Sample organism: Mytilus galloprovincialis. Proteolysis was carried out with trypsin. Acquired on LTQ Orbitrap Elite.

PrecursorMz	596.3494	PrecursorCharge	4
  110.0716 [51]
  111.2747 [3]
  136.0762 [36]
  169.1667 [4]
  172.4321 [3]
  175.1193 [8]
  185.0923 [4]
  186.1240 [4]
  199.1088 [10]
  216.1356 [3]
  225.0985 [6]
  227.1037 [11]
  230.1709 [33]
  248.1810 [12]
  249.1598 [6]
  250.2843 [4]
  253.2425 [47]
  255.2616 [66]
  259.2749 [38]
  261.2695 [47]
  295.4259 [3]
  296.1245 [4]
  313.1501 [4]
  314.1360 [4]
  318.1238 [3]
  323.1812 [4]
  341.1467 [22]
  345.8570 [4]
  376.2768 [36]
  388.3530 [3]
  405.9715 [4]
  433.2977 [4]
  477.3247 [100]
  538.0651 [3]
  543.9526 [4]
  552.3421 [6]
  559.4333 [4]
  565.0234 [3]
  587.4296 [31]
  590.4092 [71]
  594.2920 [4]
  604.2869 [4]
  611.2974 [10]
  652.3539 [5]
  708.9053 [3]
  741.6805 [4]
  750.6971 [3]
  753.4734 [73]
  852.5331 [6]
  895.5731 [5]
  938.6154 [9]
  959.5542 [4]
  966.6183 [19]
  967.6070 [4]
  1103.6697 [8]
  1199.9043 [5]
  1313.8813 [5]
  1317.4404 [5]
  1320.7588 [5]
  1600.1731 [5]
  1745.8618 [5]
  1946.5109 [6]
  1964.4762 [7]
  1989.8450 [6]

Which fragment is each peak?
y1 +K[+229.1629] (376.28), y2 +T (477.32), y3 +I (590.41), y4 +Y (753.47), b1 +[+229.1629]-K[+229.1629] (587.43), b5 (895.57), b6 +A (966.62), b7 +H (1103.67), b7++ (552.34), b10++ +SPE (708.91), a1 (559.43), a6 (938.62), int SP (185.09), int PE-CO (199.11), int HS (225.10), int PE (227.10), int SPE-H2O (296.12), int SPE (314.14), int PEN (341.15), immonium H (110.07), immonium Y (136.08), intact tag (230.17)

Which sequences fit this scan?
[+229.1629]-K[+229.1629]PGPGAHSPENVYITK[+229.1629] (99%)

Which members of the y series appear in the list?
y1, y2, y3 and y4.

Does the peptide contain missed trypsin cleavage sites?
No missed cleavages.

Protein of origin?
Outer dense fiber protein 3 (MGAL_10B080979, A0A8B6DJ12), residues 212 to 227.